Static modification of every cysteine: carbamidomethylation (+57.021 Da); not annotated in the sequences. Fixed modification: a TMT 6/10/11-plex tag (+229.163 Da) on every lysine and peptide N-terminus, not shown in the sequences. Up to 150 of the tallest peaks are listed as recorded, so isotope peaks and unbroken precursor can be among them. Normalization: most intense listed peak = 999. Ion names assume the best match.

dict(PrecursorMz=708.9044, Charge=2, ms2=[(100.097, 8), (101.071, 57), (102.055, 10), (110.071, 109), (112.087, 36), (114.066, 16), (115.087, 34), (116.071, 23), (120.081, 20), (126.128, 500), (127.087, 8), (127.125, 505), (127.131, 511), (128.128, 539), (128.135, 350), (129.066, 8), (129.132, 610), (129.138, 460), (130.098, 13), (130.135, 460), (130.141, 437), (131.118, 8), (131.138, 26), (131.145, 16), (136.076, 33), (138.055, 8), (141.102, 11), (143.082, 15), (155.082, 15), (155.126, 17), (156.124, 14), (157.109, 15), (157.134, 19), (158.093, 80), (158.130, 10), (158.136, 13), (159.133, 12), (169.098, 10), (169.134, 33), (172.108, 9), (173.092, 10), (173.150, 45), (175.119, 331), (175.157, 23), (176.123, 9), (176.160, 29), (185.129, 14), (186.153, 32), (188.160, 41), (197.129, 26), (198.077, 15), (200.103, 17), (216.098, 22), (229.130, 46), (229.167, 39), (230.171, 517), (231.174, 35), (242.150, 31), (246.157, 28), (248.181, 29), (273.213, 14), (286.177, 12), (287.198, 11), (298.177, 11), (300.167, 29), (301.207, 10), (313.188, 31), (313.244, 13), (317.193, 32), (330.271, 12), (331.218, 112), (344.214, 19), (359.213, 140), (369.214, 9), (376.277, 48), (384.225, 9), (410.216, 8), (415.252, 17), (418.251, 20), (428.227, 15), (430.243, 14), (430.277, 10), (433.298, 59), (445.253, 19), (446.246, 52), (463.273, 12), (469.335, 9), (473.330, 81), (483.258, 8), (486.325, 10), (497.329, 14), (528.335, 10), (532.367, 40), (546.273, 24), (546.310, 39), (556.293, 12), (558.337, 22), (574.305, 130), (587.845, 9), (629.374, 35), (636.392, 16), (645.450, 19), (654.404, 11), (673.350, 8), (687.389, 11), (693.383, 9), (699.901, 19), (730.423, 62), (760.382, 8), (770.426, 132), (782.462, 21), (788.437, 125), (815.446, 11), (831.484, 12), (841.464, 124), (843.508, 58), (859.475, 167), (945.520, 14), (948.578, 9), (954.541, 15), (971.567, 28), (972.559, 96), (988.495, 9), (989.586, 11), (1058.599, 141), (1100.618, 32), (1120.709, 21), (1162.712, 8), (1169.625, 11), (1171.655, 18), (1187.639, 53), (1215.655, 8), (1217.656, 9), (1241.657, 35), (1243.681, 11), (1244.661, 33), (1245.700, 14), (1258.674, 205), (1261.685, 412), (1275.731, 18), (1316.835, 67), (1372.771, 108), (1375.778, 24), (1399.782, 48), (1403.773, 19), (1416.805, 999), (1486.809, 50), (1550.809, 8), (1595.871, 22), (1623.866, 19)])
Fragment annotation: y1+ +R at 175.119, y2+ +A at 246.157, y3+ +A at 317.193, y4+ +Q at 445.253, y5+ +L at 558.337, y6+ +A at 629.374, y7+ +T at 730.423, y8+ +L at 843.508, y9+ +Q at 971.567, y10+ +S at 1058.599, b1+ +E at 359.213, b2+ +S at 446.246, b3+ +Q at 574.305, b4+ +L at 687.389, b5+ +T at 788.437, b6+ +A at 859.475, b7+ +L at 972.559, b8+ +Q at 1100.618, b9+ +A at 1171.655, y1-H2O+ at 157.109, y1-NH3+ at 158.093, y2-NH3+ at 229.130, y3-NH3+ at 300.167, y4-NH3+ at 428.227, b3-H2O+ at 556.293, b5-H2O+ at 770.426, b6-H2O+ at 841.464, b7-H2O+ at 954.541, a1+ at 331.218, a2+ at 418.251, a3+ at 546.310, a6+ at 831.484, p-H2O++ at 699.901, p+ at 1416.805, LTA internal at 286.177, ALQ internal at 313.188, ALQA internal at 384.225, imm Q at 101.071, imm E at 102.055, imm R-NH3 at 112.087, whole tag at 230.171, reporter ion at 126.128, reporter ion at 127.125, reporter ion at 127.131, reporter ion at 128.128, reporter ion at 128.135, reporter ion at 129.132, reporter ion at 129.138, reporter ion at 130.135, reporter ion at 130.141, reporter ion at 131.138, reporter ion at 131.145, y1+ 13C at 176.123, whole tag 13C at 231.174
Likeliest peptide: ESQLTALQAAR
Estimated probability: 99%
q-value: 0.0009; Protein's organism: Homo sapiens; Residues whose order the peaks leave open: none

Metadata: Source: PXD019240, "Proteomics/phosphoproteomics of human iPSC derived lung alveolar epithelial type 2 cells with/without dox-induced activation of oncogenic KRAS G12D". The sample under study is from Homo sapiens. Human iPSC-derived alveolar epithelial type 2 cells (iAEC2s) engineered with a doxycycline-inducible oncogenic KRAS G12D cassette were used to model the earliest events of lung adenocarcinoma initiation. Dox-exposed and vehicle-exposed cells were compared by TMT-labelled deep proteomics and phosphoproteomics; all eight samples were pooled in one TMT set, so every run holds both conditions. Recorded for this sample: strain: iPSC line with NKX2-1 GFP and SFTPC tdTomato reporters; material: iPSC-derived alveolar epithelial type 2 cells; genotype: doxycycline-inducible KRAS G12D in AAVS1; extract: whole proteome; tmt mix: doxycycline vs vehicle. Cleaved with trypsin. Spectra from Q Exactive HF-X. Multiply charged fragments may be listed at their singly charged m/z, since the data were charge-deconvoluted.